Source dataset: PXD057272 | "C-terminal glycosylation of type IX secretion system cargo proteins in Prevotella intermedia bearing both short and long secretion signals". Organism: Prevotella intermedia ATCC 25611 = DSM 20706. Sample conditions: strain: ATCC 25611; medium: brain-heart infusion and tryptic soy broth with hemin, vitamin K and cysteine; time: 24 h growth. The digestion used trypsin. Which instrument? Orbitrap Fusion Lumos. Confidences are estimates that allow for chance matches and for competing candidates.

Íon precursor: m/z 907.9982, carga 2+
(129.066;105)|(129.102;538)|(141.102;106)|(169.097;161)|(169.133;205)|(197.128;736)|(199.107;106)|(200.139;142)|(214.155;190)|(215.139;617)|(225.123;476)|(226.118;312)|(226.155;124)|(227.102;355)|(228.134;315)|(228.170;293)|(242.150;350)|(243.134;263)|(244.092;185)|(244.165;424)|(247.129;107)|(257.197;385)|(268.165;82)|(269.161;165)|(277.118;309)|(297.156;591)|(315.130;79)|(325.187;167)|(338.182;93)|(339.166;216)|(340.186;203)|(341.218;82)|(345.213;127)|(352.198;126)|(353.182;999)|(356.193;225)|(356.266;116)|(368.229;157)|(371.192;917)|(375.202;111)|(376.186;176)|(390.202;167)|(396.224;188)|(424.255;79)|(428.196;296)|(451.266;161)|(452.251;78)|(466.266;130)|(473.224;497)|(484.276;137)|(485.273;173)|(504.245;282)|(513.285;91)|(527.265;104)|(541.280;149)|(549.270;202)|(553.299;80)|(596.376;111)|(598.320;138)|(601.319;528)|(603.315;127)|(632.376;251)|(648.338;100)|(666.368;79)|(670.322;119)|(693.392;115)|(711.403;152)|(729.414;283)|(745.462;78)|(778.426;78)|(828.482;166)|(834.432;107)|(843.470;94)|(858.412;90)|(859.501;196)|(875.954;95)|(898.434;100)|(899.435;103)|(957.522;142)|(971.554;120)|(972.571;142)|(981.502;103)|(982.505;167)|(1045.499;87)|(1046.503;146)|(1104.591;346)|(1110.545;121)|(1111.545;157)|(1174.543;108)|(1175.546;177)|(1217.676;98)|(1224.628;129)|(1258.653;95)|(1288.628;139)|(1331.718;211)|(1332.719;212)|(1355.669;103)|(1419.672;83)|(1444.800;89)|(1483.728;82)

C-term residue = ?
D, aspartate.

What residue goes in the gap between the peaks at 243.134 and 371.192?
That is a gap of 128.058, so it matches glutamine (Q) (residue mass 128.059).

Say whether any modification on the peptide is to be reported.
No, there is none to report.

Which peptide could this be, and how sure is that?
EIQINIFEVKKPELD
Confidence: near certain, 99%
Other contenders: -

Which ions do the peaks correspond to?
215.14  a2
225.12  b2-H2O
243.13  b2
247.13  y2
340.19  internal PEL
341.22  internal INI
353.18  b3-H2O
356.19  internal QIN
356.27  internal VKK
371.19  b3
375.20  internal NIF
376.19  internal FEV
390.20  internal IFE
466.27  b4-H2O
473.22  y4
484.28  b4
504.25  internal NIFE
598.32  b5
601.32  y5
666.37  y11^2+
693.39  b6-H2O
711.40  b6
729.41  y6
778.43  y13-NH3^2+
828.48  y7
843.47  y14^2+
957.52  y8
1104.59  y9
1217.68  y10
1331.72  y11
1332.72  y11 isotope
1444.80  y12

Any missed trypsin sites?
1 skipped, after K10.

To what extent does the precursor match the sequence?
Against the calculated m/z of 907.9986, the error is -0.4 ppm.

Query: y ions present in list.
y2, y4, y5, y6, y7, y8, y9, y10, y11, y12 and y14.